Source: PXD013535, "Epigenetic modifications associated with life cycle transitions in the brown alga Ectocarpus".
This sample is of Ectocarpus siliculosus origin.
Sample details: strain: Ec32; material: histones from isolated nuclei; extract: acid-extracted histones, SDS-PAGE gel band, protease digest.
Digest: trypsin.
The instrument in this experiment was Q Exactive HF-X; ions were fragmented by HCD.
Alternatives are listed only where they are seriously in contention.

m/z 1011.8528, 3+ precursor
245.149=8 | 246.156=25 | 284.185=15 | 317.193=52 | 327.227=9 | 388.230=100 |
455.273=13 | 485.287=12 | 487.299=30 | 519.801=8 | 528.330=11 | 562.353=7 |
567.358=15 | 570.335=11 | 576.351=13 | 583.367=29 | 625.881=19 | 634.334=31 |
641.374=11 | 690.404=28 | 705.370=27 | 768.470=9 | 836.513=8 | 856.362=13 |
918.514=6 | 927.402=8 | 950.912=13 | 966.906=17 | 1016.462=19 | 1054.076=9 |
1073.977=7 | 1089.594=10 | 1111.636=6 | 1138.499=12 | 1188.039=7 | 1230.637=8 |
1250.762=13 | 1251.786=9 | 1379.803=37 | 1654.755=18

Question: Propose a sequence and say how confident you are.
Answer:
1. RGQIKPGVTTLVEPTSGNTGIAC[+47.9847]AM[+15.9949]VAAAR, probability 90%

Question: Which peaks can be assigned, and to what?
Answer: 246.156: y2, 317.193: y3, 388.230: y4, 455.273: b4, 487.299: y5, 519.801: b10²⁺, 570.335: y6-CH4SO, 576.351: b11²⁺, 583.367: b5, 625.881: b12²⁺, 634.334: y6, 641.374: y7-CH4SO, 690.404: b13²⁺, 705.370: y7, 836.513: b8, 856.362: y8, 918.514: b18²⁺, 927.402: y9, 1054.076: b21²⁺, 1089.594: b22²⁺, 1250.762: b12, 1379.803: b13, 1654.755: y17

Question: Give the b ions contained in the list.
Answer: b4, b5, b8, b10, b11, b12, b13, b18, b21 and b22.

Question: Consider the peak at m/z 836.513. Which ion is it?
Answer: You are looking at b8 at m/z 836.513, which corresponds to the first 8 residues (RGQIKPGV), charge 1+.

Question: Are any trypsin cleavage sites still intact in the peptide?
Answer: Missed after R1; count 1.

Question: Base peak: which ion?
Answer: The annotation at m/z 388.230 is y4, which stands for the last 4 residues (AAAR), charge 1+.